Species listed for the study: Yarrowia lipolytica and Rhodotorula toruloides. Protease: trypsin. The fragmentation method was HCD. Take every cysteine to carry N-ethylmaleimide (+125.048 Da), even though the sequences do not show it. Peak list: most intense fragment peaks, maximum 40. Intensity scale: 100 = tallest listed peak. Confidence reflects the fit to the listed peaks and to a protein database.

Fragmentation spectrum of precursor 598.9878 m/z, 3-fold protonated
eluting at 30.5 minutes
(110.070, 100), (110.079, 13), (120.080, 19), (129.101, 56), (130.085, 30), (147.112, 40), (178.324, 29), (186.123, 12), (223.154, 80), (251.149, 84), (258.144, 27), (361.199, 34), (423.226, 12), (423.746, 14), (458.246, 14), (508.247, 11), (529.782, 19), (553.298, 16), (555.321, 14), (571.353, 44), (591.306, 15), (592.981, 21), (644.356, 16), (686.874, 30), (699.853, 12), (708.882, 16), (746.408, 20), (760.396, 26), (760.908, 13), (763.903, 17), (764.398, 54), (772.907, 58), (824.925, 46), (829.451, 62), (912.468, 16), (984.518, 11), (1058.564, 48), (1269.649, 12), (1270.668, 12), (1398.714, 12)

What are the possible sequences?
#1 HLQETKPDRVPAFEK (near certain)

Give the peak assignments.
110.070,imm H
251.149,b2
223.154,a2
829.451,y14^2
772.907,y13^2
129.101,y1-18
764.398,y13-17^2
1058.564,y9
824.925,b14^2
147.112,y1
361.199,b3-18
130.085,y1-17
686.874,b12^2
258.144,y2-18
760.396,b13^2
592.981,precursor-18^3
120.080,imm F
529.782,y9^2
763.903,y13-18^2
553.298,b9^2
644.356,y11^2
708.882,y12^2
591.306,y5
423.746,y7^2
1398.714,y12-18
1270.668,y11-17
423.226,y3
508.247,b4

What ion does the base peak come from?
At m/z 110.070: imm H, corresponding to the immonium ion of histidine.

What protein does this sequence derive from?
Translationally-controlled tumor protein homolog (Rt10032_c07g3340, A0A511KG29, Rhodotorula toruloides), residues 97 to 111 (not unique: other genes encoding it, 1).

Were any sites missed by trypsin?
n = 1; after R9.

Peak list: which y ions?
y1, y3, y5, y7, y9, y11, y12, y13 and y14.